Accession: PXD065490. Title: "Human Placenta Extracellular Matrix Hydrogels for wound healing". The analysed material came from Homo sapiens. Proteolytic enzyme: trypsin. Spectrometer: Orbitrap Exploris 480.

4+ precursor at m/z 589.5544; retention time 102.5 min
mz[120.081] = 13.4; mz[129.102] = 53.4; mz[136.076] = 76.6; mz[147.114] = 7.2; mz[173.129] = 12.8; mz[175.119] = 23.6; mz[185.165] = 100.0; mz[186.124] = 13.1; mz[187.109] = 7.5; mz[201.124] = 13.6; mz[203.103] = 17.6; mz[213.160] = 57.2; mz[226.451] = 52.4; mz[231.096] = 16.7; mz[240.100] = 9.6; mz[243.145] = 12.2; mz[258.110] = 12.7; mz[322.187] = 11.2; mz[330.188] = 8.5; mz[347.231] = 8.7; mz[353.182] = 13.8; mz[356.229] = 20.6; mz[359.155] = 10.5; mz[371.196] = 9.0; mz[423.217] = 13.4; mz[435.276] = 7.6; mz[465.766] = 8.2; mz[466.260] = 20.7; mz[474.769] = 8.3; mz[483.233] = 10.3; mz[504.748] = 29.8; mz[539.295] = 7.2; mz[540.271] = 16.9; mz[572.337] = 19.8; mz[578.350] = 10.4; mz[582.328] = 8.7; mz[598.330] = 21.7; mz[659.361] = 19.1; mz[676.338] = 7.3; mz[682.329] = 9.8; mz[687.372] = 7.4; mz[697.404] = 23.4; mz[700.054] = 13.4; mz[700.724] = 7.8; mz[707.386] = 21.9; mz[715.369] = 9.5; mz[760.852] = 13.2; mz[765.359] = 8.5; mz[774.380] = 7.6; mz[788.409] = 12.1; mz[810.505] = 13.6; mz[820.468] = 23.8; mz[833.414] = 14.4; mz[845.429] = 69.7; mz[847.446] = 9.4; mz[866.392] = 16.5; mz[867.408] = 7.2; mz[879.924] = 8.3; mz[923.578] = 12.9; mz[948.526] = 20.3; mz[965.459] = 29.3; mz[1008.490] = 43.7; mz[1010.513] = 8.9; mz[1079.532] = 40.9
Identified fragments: imm. F = 120.081; imm. Y = 136.076; internal-VT-CO = 173.129; y(1) = 175.119; a(2) = 185.165; internal-GK = 186.124; internal-VT = 201.124; b(2) = 213.160; y(2) = 322.187; y(5)^2 = 330.188; y(7)^2 = 423.217; y(3) = 435.276; y(8)^2 = 504.748; y(9)^2 = 540.271; y(4) = 572.337; y(5) = 659.361; y(6) = 788.409; y(7) = 845.429; y(8) = 1008.490; y(9) = 1079.532
Putative IDs:
1. VLVTGKTAEYDVAYGESHLFR: firm
Formula: C107H163N27O33
Theoretical neutral mass: 2354.1907 Da
Precursor mass error: -0.9 ppm
Source protein: Collagen alpha-1(VI) chain (COL6A1, P12109)
Location: 985-1005
Taxon: Homo sapiens
Neutral mass: 2354.188 Da
Order not shown by the fragments: V1-L2, V3-V12